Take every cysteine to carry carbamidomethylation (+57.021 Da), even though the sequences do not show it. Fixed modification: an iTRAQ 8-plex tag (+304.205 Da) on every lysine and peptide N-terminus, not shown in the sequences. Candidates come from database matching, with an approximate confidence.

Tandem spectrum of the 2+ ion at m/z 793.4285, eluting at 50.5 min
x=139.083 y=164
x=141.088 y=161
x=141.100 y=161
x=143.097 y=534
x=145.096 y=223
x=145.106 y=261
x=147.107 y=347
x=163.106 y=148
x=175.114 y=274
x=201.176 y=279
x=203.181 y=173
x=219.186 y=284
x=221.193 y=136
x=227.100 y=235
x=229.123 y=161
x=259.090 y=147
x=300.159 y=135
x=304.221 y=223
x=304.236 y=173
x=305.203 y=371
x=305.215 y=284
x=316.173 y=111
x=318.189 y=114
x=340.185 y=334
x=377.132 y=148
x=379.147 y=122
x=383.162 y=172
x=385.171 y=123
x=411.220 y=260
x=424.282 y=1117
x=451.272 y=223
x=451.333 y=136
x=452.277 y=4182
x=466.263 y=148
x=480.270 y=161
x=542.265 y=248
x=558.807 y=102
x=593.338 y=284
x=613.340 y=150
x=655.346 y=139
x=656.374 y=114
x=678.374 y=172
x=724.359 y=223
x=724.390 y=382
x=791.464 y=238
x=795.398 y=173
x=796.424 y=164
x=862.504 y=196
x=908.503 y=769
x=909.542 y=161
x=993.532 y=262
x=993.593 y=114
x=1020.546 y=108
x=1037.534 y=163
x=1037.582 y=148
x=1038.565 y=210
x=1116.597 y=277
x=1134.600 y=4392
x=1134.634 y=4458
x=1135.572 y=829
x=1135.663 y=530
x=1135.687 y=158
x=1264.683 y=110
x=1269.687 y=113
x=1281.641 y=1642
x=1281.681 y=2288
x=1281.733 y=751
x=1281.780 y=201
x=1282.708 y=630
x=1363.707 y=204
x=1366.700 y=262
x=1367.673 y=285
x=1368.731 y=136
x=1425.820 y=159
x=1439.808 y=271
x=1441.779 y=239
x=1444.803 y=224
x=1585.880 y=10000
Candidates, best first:
1. FPELAMIYAAR - confident
Error: -13.6 ppm
Intensity explained: 53%
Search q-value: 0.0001
Explained peaks:
* 593.338 = y5
* 724.390 = y6
* 908.503 = y8
* 1037.534 = y9
* 1134.600 = y10
* 452.277 = b1
* 678.374 = b3
* 791.464 = b4
* 862.504 = b5
* 993.532 = b6
* 1269.687 = b8
* 1116.597 = y10-H2O
* 558.807 = y10-H2O++
* 424.282 = a1
* 1585.880 = parent
* 340.185 = internal PEL
* 542.265 = internal PELAM
* 655.346 = internal PELAMI
* 305.215 = tag ion

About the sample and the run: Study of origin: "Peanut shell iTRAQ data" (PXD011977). Sample species: Arachis hypogaea. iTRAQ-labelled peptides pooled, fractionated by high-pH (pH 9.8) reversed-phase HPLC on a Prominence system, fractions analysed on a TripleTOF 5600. Experimental condition: run type: fraction series; material: shell; extract: high-pH reversed-phase peptide fraction; itraq channels: mixed treatment conditions. The digestion used trypsin. Note that the instrument was TripleTOF 5600.